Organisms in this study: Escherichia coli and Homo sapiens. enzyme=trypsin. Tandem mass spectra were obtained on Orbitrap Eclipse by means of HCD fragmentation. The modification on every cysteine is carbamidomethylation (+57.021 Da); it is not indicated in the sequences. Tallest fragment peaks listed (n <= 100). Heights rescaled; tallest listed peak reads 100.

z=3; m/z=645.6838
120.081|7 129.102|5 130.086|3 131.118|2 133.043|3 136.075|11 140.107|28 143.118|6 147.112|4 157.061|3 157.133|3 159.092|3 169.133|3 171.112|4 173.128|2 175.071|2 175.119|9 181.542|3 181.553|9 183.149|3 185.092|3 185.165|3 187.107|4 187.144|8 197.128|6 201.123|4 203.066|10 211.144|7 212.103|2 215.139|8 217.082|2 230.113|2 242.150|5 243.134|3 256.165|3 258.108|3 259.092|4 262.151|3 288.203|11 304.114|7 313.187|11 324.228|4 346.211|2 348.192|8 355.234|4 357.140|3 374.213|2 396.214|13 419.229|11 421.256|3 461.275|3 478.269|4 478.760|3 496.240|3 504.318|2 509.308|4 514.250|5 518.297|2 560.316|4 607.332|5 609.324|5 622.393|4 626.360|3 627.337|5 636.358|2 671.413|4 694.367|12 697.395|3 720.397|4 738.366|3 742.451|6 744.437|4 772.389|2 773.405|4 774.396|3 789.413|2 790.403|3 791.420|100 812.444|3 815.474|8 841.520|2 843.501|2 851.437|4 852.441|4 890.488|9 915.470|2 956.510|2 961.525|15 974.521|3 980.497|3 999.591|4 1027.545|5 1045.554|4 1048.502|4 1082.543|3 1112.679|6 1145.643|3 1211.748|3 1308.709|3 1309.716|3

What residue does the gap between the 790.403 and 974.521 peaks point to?
The peaks are 184.118 apart, matching lysine (K) with propionylation with residue mass 184.121.

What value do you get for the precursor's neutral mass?
Neutral mass = 3 × (m/z − 1.00728) = 1934.030 Da.

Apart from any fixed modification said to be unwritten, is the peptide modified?
Yes. Present: propionylation on K8.

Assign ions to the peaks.
m/z 175.119: y1 +R
m/z 421.256: y3 +FV
m/z 607.332: y4 +W
m/z 694.367: y5 +S
m/z 791.420: y6 +P
m/z 396.214: y6++
m/z 890.488: y7 +V
m/z 961.525: y8 +A
m/z 1145.643: y9 +K[Propionyl]
m/z 1308.709: y10 +Y
m/z 203.066: b2 +SD
m/z 304.114: b3 +T
m/z 514.250: b5 +PL
m/z 627.337: b6 +I
m/z 790.403: b7 +Y
m/z 974.521: b8 +K[Propionyl]
m/z 1045.554: b9 +A
m/z 773.405: y6-H2O
m/z 774.396: y6-NH3
m/z 496.240: b5-H2O
m/z 609.324: b6-H2O
m/z 772.389: b7-H2O
m/z 956.510: b8-H2O
m/z 478.760: b8-H2O++
m/z 1027.545: b9-H2O
m/z 175.071: a2
m/z 143.118: int(AV-CO)
m/z 169.133: int(VP-CO)
m/z 171.112: int(AV)
m/z 183.149: int(PL-CO)
m/z 185.092: int(PS)
m/z 197.128: int(VP)
m/z 211.144: int(PL)
m/z 217.082: int(DT)
m/z 256.165: int(K[Propionyl]A)
m/z 324.228: int(PLI)
m/z 348.192: int(YK[Propionyl])
m/z 355.234: int(K[Propionyl]AV)
m/z 419.229: int(YK[Propionyl]A)
m/z 461.275: int(IYK[Propionyl])
m/z 518.297: int(YK[Propionyl]AV)
m/z 671.413: int(PLIYK[Propionyl])
m/z 742.451: int(PLIYK[Propionyl]A)
m/z 120.081: imm F
m/z 136.075: imm Y
m/z 159.092: imm W
m/z 1309.716: y10 M+1

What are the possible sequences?
SDTPLIYK[Propionyl]AVPSWFVR (confidence 90%)

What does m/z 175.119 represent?
m/z 175.119 represents y1, namely the last residue (R), charge 1+.

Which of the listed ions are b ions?
b2, b3, b5, b6, b7, b8 and b9.